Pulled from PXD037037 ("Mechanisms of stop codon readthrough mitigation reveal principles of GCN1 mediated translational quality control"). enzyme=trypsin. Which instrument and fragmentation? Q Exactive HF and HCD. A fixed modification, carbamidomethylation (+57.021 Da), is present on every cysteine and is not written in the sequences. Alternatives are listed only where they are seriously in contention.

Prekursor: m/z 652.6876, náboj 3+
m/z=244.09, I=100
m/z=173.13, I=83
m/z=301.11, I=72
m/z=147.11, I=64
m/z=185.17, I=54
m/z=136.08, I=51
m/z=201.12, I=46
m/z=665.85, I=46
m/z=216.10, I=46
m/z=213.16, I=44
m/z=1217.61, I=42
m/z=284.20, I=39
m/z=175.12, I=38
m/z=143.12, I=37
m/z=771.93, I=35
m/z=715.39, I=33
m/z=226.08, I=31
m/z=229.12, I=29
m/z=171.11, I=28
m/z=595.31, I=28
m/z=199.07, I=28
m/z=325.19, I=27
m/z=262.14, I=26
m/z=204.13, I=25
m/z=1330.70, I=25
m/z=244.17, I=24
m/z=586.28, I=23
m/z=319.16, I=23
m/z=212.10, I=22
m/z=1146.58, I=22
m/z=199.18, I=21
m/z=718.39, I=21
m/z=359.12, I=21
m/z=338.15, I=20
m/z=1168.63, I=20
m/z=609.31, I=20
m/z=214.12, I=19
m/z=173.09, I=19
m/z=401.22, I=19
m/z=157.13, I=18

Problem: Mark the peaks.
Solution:
ion	m/z
y1	147.11
y2	262.14
y10	1146.58
y11	1217.61
y11++	609.31
y12	1330.70
y12++	665.85
y13++	715.39
y14++	771.93
b2	244.09
b3	301.11
b2-H2O	226.08
a2	216.10
internal GI-CO	143.12
internal GI	171.11
internal AT	173.09
internal IV-CO	185.17
internal DL-CO	201.12
internal IV	213.16
internal DL	229.12
internal GII	284.20

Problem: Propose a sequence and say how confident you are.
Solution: NEGIIVIAATNRVDDLDK
Est. probability: 0.99

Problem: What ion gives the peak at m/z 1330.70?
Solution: m/z 1330.70 is assigned as y12, that is, the last 12 residues (IAATNRVDDLDK), charge 1+.